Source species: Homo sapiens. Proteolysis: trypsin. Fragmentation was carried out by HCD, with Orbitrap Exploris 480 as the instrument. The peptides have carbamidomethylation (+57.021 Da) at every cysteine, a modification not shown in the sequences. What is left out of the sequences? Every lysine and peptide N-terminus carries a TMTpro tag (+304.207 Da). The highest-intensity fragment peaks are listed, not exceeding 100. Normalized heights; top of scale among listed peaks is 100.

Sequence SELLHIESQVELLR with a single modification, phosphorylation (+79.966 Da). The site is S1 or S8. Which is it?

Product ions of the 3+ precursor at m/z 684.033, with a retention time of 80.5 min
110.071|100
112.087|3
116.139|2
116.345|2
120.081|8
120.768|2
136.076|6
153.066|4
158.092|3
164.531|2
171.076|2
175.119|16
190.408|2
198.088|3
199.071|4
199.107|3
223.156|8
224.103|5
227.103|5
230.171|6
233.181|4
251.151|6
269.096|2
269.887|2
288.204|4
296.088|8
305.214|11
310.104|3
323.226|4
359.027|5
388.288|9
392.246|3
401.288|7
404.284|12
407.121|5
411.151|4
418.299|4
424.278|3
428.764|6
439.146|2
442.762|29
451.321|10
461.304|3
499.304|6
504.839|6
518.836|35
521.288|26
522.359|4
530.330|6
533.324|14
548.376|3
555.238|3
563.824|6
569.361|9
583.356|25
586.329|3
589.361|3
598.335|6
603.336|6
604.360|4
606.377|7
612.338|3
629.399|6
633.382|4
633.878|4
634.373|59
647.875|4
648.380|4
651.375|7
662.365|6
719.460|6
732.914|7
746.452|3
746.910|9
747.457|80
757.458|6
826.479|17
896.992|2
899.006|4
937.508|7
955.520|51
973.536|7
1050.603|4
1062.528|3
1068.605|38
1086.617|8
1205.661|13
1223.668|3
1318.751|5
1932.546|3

Fits S8, not S1: b5++ at 442.762, b3+ at 634.373 and b4+ at 747.457. Answer: S8 (SELLHIES[Phospho]QVELLR).

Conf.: 0.99
Annotation:
  110.071 H immonium
  112.087 R-NH3 immonium
  158.092 y1-NH3+
  175.119 y1+
  223.156 int LH-CO
  251.151 int LH
  288.204 y2+
  305.214 cleaved tag
  392.246 b1+
  401.288 y3+
  442.762 b5++
  499.304 b6++
  521.288 b2+
  530.330 y4+
  563.824 b7++
  598.335 b8-H3PO4++
  603.336 y10-H3PO4++
  606.377 a3+
  629.399 y5+
  634.373 b3+
  651.375 prec-H3PO4+++
  662.365 b9-H3PO4++
  719.460 a4+
  747.457 b4+
  757.458 y6+
  826.479 y7-H3PO4+
  955.520 y8-H3PO4+
  1068.605 y9-H3PO4+
  1205.661 y10-H3PO4+
  1318.751 y11-H3PO4+